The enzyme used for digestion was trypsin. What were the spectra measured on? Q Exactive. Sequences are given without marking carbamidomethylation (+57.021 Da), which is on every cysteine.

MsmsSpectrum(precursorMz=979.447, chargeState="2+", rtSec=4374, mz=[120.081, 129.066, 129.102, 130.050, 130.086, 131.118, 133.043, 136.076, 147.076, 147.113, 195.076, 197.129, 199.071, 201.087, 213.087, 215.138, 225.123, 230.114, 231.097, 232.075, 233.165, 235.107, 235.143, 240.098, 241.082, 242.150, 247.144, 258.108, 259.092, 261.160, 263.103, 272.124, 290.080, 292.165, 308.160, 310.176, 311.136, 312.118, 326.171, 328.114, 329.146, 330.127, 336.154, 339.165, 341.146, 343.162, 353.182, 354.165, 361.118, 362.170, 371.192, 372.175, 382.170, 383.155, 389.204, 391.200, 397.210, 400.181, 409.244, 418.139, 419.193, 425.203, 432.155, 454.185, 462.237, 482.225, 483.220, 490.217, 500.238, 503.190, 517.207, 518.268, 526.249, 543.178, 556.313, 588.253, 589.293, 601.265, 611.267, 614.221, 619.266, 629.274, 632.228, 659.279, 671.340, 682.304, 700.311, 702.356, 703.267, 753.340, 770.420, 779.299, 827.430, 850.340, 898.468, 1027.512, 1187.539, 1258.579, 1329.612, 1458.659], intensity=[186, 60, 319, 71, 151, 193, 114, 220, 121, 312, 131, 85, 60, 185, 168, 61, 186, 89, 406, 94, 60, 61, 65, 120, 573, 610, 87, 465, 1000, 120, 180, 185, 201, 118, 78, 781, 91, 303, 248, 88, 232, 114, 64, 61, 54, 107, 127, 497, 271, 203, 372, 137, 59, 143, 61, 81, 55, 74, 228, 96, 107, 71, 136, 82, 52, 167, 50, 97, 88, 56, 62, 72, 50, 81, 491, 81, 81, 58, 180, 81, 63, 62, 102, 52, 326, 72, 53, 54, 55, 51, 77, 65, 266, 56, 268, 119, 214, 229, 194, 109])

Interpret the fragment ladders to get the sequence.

For the precursor at m/z 979.447 in charge state 2+, the neutral mass is 1956.879 Da.

The y-ion series, read from the C-terminus, with a start of 19.018 (water plus a proton):
y1 147.113: +128.095 = K
y2 310.176: +163.063 = Y
y3 409.244: +99.068 = V
y4 556.313: +147.069 = F
y5 671.340: +115.027 = D
y ion 827.430: +156.090 = tentatively R, or G + V, order unknown
y ion 898.468: +71.038 = A
y ion 1027.512: +129.044 = E
y ion 1187.539: +160.027 = C(+57.02)
y ion 1258.579: +71.040 = A
y ion 1329.612: +71.033 = A
y ion 1458.659: +129.047 = E
Step from the final y ion to the whole peptide (MH+): 499.23 = a stretch of undetermined residues

b series, read from the N-terminus, beginning at a proton (1.007):
b2 259.092: +258.085 = tentatively E + E
b3 372.175: +113.083 = L/I
b4 500.238: +128.063 = Q
b5 629.274: +129.036 = E
b6 700.311: +71.037 = A

Putting the steps together: [258.085]LQEAACEA[156.090]DFVYK. This is not a full sequence. L = Leu or Ile.

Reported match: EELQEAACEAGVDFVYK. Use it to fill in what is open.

258.085 Da is EE, whose residues add up to 258.085.
156.090 Da is GV, whose residues add up to 156.090.
The whole peptide comes to 1956.878 Da, against 1956.879 measured.

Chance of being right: 99%
Matched peaks: 120.081 = immonium F | 129.066 = int. AG | 129.102 = y1-H2O | 130.086 = y1-NH3 | 133.043 = immonium C(cam) | 136.076 = immonium Y | 147.113 = y1 | 201.087 = int. EA | 230.114 = int. QE-CO | 231.097 = a2 | 232.075 = int. AC | 235.107 = int. DF-CO | 240.098 = int. QE-H2O | 241.082 = b2-H2O | 242.150 = int. LQ | 247.144 = int. FV | 258.108 = int. QE | 259.092 = b2 | 263.103 = int. DF | 272.124 = int. EAA | 290.080 = int. CE | 292.165 = y2-H2O | 310.176 = y2 | 311.136 = int. QEA-H2O | 329.146 = int. QEA | 343.162 = int. AGVD | 353.182 = int. ELQ-H2O | 354.165 = b3-H2O | 361.118 = int. ACE | 362.170 = int. VDF | 371.192 = int. ELQ | 372.175 = b3 | 400.181 = int. QEAA | 409.244 = y3 | 418.139 = int. CEAG | 419.193 = int. GVDF | 432.155 = int. EAAC | 482.225 = b4-H2O | 500.238 = b4 | 556.313 = y4 | 611.267 = b5-H2O | 629.274 = b5 | 671.340 = y5 | 682.304 = b6-H2O | 700.311 = b6 | 753.340 = b7-H2O | 827.430 = y7 | 898.468 = y8 | 1027.512 = y9 | 1187.539 = y10 | 1258.579 = y11 | 1329.612 = y12 | 1458.659 = y13